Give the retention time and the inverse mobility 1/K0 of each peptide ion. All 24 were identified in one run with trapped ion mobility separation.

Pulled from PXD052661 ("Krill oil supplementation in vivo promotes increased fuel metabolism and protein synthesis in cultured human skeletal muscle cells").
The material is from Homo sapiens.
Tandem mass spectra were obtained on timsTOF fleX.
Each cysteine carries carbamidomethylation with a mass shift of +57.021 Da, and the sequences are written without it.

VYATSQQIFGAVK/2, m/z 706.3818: 26.9 min, 1/K0 0.909
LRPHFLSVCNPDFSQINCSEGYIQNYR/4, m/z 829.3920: 34.7 min, 1/K0 0.867
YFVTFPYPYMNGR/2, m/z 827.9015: 43.0 min, 1/K0 0.968
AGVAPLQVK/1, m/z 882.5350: 16.9 min, 1/K0 1.250
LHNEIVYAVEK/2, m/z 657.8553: 17.6 min, 1/K0 0.886
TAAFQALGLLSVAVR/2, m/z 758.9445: 52.4 min, 1/K0 0.920
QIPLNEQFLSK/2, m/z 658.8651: 29.3 min, 1/K0 0.887
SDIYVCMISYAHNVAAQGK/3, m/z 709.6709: 37.8 min, 1/K0 0.858
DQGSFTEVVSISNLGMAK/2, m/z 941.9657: 43.8 min, 1/K0 1.050
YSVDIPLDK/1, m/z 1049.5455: 27.2 min, 1/K0 1.272
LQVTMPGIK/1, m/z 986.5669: 27.3 min, 1/K0 1.271
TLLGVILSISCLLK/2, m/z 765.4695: 65.4 min, 1/K0 0.992
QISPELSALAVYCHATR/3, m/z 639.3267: 32.6 min, 1/K0 0.865
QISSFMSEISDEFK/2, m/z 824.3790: 45.1 min, 1/K0 0.956
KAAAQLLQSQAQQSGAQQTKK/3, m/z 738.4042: 9.8 min, 1/K0 0.892
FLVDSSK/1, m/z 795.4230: 14.9 min, 1/K0 1.175
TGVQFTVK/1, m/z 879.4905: 17.4 min, 1/K0 1.250
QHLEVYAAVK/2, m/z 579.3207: 14.8 min, 1/K0 0.855
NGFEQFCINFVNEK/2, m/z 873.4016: 39.9 min, 1/K0 0.981
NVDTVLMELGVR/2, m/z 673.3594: 44.0 min, 1/K0 0.860
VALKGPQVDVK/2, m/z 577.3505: 15.6 min, 1/K0 0.862
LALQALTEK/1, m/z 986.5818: 24.4 min, 1/K0 1.275
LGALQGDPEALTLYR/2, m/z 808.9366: 35.2 min, 1/K0 0.957
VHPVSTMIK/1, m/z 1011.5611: 11.4 min, 1/K0 1.267